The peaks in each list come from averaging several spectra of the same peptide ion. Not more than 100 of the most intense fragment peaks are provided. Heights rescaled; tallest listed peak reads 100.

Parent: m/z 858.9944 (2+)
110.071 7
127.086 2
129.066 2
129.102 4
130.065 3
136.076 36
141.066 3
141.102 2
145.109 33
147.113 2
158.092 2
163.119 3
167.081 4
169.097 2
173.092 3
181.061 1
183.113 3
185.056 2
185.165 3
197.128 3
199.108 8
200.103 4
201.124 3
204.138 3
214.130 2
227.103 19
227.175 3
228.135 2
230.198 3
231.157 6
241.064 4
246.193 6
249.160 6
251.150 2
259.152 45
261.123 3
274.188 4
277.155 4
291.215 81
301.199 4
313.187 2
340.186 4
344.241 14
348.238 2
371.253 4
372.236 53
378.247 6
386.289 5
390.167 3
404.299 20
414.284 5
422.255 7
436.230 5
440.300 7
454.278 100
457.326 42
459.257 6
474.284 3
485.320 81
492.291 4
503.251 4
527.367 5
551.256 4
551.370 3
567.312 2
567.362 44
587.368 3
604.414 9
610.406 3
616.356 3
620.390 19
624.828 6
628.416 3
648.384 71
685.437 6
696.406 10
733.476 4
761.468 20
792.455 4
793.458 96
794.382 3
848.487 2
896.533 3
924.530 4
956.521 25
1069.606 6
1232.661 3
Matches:
- [iTRAQ4plex]-NLIYLYPEIYK[iTRAQ4plex]	99%
Modified residues: an iTRAQ 4-plex tag on the N-terminus and an iTRAQ 4-plex tag on K11; Molecular formula: C79[13C]6H129N15[15N]2O20; Theoretical neutral mass: 1715.9742 Da; Order taken from the database: none
Assigned peaks:
136.076,imm. Y
145.109,cleaved tag
199.108,int PE-CO
227.103,int PE
227.175,int LI
231.157,a1
249.160,int IY-CO
259.152,b1
261.123,int YP
274.188,y1-NH3
277.155,int IY
291.215,y1
340.186,int PEI
344.241,a2
372.236,b2
390.167,int YPE
454.278,y2
457.326,a3
485.320,b3
503.251,int LYPE
567.362,y3
620.390,a4
648.384,b4
696.406,y4
733.476,a5
761.468,b5
793.458,y5
896.533,a6
924.530,b6
956.521,y6
1069.606,y7
1232.661,y8

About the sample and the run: Taxonomy: Plasmodium falciparum. Method used for fragmentation: HCD.